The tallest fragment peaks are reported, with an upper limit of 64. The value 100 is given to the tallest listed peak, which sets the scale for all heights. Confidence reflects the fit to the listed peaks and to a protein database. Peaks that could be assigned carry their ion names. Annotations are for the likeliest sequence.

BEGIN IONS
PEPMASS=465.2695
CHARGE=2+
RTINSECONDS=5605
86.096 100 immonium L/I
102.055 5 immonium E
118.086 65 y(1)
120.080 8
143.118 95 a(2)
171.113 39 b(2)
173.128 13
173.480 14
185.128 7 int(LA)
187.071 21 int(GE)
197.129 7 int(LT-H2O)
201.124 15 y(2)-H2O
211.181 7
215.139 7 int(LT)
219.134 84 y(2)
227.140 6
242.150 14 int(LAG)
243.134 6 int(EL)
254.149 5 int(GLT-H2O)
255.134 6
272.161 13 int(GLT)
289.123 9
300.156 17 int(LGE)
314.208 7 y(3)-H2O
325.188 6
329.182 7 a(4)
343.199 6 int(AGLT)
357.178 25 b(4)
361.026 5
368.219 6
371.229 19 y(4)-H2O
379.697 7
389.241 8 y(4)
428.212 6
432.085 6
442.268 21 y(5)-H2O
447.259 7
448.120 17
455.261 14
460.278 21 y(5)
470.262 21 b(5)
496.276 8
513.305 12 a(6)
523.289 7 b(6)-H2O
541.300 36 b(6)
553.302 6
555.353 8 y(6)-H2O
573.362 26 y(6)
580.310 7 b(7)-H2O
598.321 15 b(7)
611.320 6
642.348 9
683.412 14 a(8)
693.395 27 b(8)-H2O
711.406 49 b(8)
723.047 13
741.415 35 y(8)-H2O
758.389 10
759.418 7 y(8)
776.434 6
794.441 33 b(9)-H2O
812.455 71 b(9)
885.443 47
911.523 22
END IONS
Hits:
#1 GLGELAGLTV 99%
Calculated monoisotopic mass: 928.5229 Da | From protein: Striatin (STRN, O43815) | Protein positions: 422-431 | Taxon: Homo sapiens | Observed mass: 928.524 Da

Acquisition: The sample was taken from Homo sapiens. Sample details: run type: fraction series; strain: SK-N-MC expressing HLA-A*02:01; material: cells; health: Ewing sarcoma; treatment: untreated; extract: HLA class I peptides (bb7.2 immunoprecipitation); fraction: 9. Protease treatment was omitted before the peptides were measured. Spectra were acquired on Orbitrap Fusion.